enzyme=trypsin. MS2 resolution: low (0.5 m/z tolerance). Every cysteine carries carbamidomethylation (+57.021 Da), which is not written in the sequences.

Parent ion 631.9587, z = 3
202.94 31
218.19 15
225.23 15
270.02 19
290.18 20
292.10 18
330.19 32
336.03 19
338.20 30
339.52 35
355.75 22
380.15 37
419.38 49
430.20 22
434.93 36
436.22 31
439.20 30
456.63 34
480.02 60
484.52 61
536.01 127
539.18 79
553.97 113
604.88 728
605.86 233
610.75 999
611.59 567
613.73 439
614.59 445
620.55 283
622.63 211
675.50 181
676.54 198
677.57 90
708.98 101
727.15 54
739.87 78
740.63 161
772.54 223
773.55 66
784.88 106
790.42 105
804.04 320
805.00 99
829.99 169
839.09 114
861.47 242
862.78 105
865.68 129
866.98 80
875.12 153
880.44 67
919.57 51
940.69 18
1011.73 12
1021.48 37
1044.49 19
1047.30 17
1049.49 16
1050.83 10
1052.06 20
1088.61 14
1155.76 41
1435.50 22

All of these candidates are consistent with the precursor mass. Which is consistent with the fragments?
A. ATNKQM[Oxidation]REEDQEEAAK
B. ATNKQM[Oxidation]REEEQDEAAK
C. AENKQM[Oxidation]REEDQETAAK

ATNKQM[Oxidation]REEDQEEAAK, labeled A. b and y ions matched in the spectrum: 11 for A, 8 for B and 3 for C.

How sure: confident
Assignments: 218.19 -> y(2), 338.20 -> y(6)++, 536.01 -> b(13)+++, 610.75 -> b(10)++, 675.50 -> y(6), 676.54 -> y(11)++, 740.63 -> y(12)++, 790.42 -> y(7), 829.99 -> b(14)-H2O++, 839.09 -> b(14)++, 861.47 -> y(14)++, 919.57 -> y(8)